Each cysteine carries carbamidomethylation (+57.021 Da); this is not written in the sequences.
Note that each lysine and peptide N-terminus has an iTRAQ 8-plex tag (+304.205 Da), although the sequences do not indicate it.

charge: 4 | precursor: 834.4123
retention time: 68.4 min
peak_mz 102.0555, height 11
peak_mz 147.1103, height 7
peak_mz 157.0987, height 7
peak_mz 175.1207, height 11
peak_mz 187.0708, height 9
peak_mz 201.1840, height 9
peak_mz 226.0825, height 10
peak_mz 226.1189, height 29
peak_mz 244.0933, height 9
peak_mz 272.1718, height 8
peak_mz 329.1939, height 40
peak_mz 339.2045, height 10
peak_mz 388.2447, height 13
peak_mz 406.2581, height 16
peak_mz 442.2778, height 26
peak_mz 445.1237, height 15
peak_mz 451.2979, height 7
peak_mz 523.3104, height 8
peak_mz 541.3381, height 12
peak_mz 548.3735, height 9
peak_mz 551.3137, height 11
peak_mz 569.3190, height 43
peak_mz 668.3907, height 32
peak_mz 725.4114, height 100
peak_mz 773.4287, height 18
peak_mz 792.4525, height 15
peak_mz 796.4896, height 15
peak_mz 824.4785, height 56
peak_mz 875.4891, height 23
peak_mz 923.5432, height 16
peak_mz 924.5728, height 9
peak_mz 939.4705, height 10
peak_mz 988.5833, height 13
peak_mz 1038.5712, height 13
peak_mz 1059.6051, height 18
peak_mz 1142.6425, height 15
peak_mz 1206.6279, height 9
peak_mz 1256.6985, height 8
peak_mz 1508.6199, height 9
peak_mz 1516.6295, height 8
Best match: TYVGVVDGENEGDSPQLM[+15.9949]AIM[+15.9949]NHVLGPR (99%)
PTMs: oxidation on M18 and oxidation on M21 | Formula: C135[13C]7H228N39[15N]O48S2 | Calculated monoisotopic mass: 3333.6276 Da | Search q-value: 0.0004 | Neutral mass: 3333.620 Da
Marked peaks: y1 175.1207, y2 272.1718, y3 329.1939, y4 442.2778, y5 541.3381, y7 792.4525, y8 939.4705, b1 406.2581, b2 569.3190, b3 668.3907, b4 725.4114, b5 824.4785, b6 923.5432, b7 1038.5712, y8-CH4SO 875.4891, y10-CH4SO 1059.6051, b2-H2O 551.3137, b9-H2O 1206.6279, a5 796.4896, internal VG 157.0987, internal GE 187.0708, internal EN-H2O 226.0825, internal PQ 226.1189, internal EN 244.0933, internal PQL 339.2045, Imm-E 102.0555

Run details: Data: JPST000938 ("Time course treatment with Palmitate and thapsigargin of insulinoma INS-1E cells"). Sample source (organism): Rattus rattus. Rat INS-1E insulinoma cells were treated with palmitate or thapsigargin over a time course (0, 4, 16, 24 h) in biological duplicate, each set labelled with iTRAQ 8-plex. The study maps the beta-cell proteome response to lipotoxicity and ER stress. Conditions of this sample: material: INS-1E insulinoma cells; strain: INS-1E. For digestion, trypsin was used. The mass spectrometer used was LTQ Orbitrap Velos, with HCD as the fragmentation method.